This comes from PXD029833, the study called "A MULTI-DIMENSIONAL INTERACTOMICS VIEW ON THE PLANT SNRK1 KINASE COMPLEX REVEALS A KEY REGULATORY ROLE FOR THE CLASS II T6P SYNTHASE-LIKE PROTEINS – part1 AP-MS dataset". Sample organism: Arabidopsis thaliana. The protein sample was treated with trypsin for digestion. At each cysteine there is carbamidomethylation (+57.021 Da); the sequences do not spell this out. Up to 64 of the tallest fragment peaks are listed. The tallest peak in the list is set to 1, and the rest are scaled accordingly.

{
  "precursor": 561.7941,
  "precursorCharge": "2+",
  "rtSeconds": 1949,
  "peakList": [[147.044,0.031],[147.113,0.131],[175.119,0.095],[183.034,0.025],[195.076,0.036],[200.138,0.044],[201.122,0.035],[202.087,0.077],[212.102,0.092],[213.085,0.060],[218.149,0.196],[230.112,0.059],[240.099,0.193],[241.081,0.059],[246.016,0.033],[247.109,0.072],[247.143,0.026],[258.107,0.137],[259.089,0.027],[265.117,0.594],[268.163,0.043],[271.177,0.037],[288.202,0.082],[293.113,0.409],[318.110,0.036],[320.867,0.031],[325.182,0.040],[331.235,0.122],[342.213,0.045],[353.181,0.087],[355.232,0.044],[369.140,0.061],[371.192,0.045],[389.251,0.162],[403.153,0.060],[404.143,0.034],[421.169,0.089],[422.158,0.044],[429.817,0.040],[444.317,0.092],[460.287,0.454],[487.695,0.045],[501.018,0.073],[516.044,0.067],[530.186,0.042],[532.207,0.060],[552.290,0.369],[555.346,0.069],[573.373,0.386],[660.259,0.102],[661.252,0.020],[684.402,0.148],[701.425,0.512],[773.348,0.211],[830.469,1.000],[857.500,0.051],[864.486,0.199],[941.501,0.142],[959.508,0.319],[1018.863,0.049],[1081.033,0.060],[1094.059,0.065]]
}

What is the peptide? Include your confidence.
YEEQLATLR, probability 0.99

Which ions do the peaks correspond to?
830.469 (y_7), 265.117 (a_2), 701.425 (y_6), 460.287 (y_4), 293.113 (b_2), 573.373 (y_5), 959.508 (y_8), 240.099 (internal-EQ-H2O), 389.251 (y_3), 684.402 (y_6-NH3), 941.501 (y_8-H2O), 258.107 (internal-EQ), 175.119 (y_1), 353.181 (internal-EQL-H2O), 288.202 (y_2), 532.207 (b_4-H2O), 230.112 (internal-EQ-CO), 342.213 (y_6-H2O^2+), 371.192 (internal-EQL), 422.158 (b_3), 271.177 (y_2-NH3), 404.143 (b_3-H2O)